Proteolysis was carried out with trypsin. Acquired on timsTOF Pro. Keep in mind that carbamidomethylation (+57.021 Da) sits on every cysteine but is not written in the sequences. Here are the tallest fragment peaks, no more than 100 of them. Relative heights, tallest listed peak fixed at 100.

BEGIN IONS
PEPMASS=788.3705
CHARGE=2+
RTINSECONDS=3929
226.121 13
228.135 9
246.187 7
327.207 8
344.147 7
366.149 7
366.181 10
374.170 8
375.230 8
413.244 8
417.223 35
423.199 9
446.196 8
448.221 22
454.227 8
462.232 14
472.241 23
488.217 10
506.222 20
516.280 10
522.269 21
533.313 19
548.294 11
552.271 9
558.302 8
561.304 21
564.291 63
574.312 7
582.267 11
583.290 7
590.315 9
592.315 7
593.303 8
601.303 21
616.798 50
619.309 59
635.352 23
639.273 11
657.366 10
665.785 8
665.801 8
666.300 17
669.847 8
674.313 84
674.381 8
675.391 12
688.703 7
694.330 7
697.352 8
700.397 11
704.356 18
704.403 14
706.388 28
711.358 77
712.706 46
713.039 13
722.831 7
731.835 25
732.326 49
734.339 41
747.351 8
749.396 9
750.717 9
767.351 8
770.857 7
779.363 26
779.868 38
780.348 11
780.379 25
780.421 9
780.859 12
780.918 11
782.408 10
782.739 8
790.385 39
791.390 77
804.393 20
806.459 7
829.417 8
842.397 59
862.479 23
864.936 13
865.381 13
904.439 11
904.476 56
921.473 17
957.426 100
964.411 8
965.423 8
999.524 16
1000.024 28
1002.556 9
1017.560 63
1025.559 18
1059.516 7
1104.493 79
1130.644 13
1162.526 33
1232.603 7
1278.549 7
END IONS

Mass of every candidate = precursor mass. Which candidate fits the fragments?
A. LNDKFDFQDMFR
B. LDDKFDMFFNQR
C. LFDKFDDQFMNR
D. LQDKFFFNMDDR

Option: B; peptide: LDDKFDMFFNQR.

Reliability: firm
Assignments:
957.426	y7
674.313	y10²⁺
1104.493	y8
711.358	y5
564.291	y4
842.397	y6
619.309	b5
616.798	y9²⁺
734.339	b6
779.868	prec-H2O²⁺ 13C
417.223	y3
779.363	prec-H2O²⁺
731.835	y11²⁺
472.241	b4
601.303	b5-H2O
506.222	int. DDKF
865.381	b7
454.227	b4-H2O
665.801	y10-NH3²⁺
344.147	b3
1232.603	y9
694.330	y5-NH3
Apparently also in the isolation window: LDHGVLAVGYGADSGKDYWLVK, 3+, precursor 788.41. Ions: b3 366.181, b4 423.199, b5 522.269, b6 635.352, b7 706.388, b9 862.479